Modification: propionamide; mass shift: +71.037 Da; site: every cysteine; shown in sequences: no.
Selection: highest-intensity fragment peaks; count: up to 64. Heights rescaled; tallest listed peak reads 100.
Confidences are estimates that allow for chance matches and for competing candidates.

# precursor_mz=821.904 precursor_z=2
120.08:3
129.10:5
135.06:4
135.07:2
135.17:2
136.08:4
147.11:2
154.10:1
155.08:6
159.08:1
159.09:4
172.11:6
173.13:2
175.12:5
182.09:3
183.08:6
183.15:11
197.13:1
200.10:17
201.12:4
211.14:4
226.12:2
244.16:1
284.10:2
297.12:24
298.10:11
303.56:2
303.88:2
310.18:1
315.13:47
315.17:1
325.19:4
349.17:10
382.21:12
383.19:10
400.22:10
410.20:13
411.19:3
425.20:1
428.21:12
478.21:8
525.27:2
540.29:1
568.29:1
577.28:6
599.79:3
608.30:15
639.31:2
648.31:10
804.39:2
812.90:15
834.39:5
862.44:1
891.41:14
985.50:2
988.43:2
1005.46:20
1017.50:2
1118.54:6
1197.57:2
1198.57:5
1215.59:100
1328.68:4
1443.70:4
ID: QADIPINGWAVECR
Match confidence: firm
PTMs: only the fixed ones | Molecular formula: C71H111N21O22S | Bonds covered: 12 of 13 | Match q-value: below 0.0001 | Protein's organism: Bos taurus | Observed mass: 1641.793 Da | Order taken from the database: Q1-A2
Ions assigned: W immonium 159.09, a2 172.11, y1 175.12, b2-H2O 182.09, b2-NH3 183.08, internal-IP-CO 183.15, b2 200.10, internal-IP 211.14, b3-H2O 297.12, b3-NH3 298.10, b3 315.13, internal-PIN 325.19, y2 349.17, internal-PING 382.21, a4 400.22, b4-H2O 410.20, b4 428.21, y3 478.21, b5 525.27, internal-PINGW 568.29, y4 577.28, y10-NH3²⁺ 599.79, y10²⁺ 608.30, y5 648.31, parent-H2O²⁺ 812.90, y6 834.39, y7 891.41, y8-NH3 988.43, y8 1005.46, y9 1118.54, y10-H2O 1197.57, y10-NH3 1198.57, y10 1215.59, y11 1328.68, y12 1443.70

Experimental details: This sample is of Bos taurus origin. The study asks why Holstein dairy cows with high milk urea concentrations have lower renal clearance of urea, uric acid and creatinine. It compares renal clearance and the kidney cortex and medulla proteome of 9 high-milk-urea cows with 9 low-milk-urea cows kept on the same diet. Recorded for this sample: strain: German Holstein; material: kidney cortex and medulla; medium: total mixed ration, 15% crude protein. The peptides come from proteins digested with trypsin. Recorded on Q Exactive HF.